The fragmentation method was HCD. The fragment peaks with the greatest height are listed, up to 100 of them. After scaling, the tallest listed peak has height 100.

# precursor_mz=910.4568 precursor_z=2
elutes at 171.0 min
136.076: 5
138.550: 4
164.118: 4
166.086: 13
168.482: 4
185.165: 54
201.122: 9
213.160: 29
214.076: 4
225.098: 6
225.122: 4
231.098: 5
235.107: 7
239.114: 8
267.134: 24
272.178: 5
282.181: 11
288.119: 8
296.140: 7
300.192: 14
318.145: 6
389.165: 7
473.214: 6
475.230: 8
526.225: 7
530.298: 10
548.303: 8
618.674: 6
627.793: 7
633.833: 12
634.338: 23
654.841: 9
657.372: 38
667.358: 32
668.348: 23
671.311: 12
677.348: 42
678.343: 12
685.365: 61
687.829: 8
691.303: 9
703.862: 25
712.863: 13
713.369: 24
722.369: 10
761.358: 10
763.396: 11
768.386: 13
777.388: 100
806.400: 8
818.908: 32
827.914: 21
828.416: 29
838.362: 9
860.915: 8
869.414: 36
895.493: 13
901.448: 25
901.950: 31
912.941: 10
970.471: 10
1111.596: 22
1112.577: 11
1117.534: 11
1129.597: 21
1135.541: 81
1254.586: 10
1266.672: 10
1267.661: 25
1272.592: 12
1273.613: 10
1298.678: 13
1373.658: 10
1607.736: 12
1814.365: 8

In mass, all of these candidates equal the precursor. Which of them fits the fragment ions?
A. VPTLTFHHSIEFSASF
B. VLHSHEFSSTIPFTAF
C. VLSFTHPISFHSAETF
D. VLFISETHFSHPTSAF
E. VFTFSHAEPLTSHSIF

C - VLSFTHPISFHSAETF. Matched b and y ions per candidate: 3 for A, 7 for B, 21 for C, 6 for D and 3 for E.

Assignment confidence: 99%
Peaks accounted for: 166.086 is y(1), 267.134 is y(2), 691.303 is y(6), 838.362 is y(7), 1135.541 is y(10), 1272.592 is y(11), 1373.658 is y(12), 1607.736 is y(14), 860.915 is y(15)++, 213.160 is b(2), 300.192 is b(3), 548.303 is b(5), 685.365 is b(6), 895.493 is b(8), 1129.597 is b(10), 1266.672 is b(11), 633.833 is b(11)++, 677.348 is b(12)++, 712.863 is b(13)++, 777.388 is b(14)++, 827.914 is b(15)++, 1117.534 is y(10)-H2O, 1254.586 is y(11)-H2O, 627.793 is y(11)-H2O++, 282.181 is b(3)-H2O, 530.298 is b(5)-H2O, 667.358 is b(6)-H2O, 1111.596 is b(10)-H2O, 668.348 is b(12)-H2O++, 703.862 is b(13)-H2O++, 768.386 is b(14)-H2O++, 818.908 is b(15)-H2O++, 185.165 is a(2), 657.372 is a(6), 901.448 is prec-H2O++, 901.950 is prec-NH3++, 201.122 is int LS, 225.098 is int HS, 231.098 is int ET, 235.107 is int SF, 239.114 is int TH, 288.119 is int SAE, 389.165 is int SAET, 473.214 is int SFTH, 828.416 is b(15)++ isotope